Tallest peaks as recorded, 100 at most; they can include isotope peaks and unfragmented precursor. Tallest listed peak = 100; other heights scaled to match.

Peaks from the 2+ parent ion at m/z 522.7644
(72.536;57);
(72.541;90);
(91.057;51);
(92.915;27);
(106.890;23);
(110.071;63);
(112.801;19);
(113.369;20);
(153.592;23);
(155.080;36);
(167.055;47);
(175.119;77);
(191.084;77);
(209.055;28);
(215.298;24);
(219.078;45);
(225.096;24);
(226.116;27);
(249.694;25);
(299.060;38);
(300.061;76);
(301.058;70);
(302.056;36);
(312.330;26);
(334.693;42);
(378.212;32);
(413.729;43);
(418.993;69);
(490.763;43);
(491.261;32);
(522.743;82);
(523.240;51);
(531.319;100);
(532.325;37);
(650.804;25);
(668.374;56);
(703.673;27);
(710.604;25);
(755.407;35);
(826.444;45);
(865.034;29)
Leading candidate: M[Oxidation]AASHGLSVR [firm]
Elemental formula: C42H73N15O14S | Observed mass: 1043.514 Da
Explained peaks: 175.119 -> y1 +R; 531.319 -> y5; 668.374 -> y6 +H; 334.693 -> y6 2+; 755.407 -> y7 +S; 378.212 -> y7 2+; 826.444 -> y8 +A; 413.729 -> y8 2+; 219.078 -> b2 +M[Oxidation]A; 155.080 -> b2-CH4SO; 226.116 -> b3-CH4SO; 191.084 -> a2; 490.763 -> parent-CH4SO 2+; 110.071 -> H immonium; 491.261 -> parent-CH4SO 2+ M+1; 532.325 -> y5 M+1

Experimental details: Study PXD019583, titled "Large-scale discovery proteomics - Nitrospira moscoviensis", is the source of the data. Organism(s): Nitrospira moscoviensis. Sample details: run type: fraction series; strain: M-1; genome: NZ_CP011801.1; material: cells; medium: NOB mineral salts medium with nitrite; setting: membrane bioreactor, steady state; extract: soluble protein fraction, high pH reversed-phase fractionated; fraction: high pH fraction 4. Proteolytic enzyme: trypsin. The instrument used was Q Exactive.